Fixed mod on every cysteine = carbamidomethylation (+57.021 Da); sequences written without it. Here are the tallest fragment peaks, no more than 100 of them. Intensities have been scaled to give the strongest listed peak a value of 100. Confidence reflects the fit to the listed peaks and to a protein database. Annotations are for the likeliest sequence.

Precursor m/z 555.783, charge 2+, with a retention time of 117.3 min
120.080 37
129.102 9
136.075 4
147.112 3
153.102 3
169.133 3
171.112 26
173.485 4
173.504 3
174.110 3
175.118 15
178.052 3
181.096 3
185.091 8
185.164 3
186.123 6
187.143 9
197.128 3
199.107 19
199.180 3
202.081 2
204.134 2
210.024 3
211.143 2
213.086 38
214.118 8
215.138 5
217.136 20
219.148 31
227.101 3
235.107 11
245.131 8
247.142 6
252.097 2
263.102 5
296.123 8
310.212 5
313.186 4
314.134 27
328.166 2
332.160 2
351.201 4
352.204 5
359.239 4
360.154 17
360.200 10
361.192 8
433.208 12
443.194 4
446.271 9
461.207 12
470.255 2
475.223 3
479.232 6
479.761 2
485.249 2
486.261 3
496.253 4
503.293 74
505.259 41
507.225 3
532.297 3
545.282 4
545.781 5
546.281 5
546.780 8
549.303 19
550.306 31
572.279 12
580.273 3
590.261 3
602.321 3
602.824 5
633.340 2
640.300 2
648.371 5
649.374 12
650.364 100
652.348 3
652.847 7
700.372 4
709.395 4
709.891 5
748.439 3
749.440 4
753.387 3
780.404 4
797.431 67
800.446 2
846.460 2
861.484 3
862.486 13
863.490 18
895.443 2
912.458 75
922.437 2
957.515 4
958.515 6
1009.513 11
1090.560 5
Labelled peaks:
| m/z | ion |
|---|---|
| 175.118 | y1 |
| 359.239 | y3 |
| 446.271 | y4 |
| 503.293 | y5 |
| 650.364 | y6 |
| 797.431 | y7 |
| 912.458 | y8 |
| 1009.513 | y9 |
| 505.259 | y9^2 |
| 199.107 | b2 |
| 314.134 | b3 |
| 461.207 | b4 |
| 486.261 | y5-NH3 |
| 633.340 | y6-NH3 |
| 780.404 | y7-NH3 |
| 496.253 | y9-H2O^2 |
| 181.096 | b2-H2O |
| 296.123 | b3-H2O |
| 443.194 | b4-H2O |
| 590.261 | b5-H2O |
| 171.112 | a2 |
| 433.208 | a4 |
| 546.780 | precursor-H2O^2 |
| 185.091 | internal PD-CO |
| 213.086 | internal PD |
| 235.107 | internal DF-CO |
| 263.102 | internal DF |
| 360.154 | internal PDF |
| 507.225 | internal PDFF |
| 120.080 | Imm-F |
Candidate: TPDFFGSALR
Match confidence: 0.99
Modifications: none; Formula: C51H75N13O15; Calculated mass: 1109.5506 Da; Protein's organism: Mus musculus
Likely interfering peptide: FVNVVPTFGK, 2+, precursor 554.31. Ions: y1 147.112, y2 204.134, b2 247.142, y3 351.201, y5 549.303, y6 648.371, y8 861.484

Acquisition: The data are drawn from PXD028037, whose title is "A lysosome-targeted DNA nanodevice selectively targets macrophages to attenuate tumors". This sample is of Mus musculus origin. The digest was prepared with trypsin. Fragmentation was carried out by HCD, with Orbitrap Fusion Lumos as the instrument.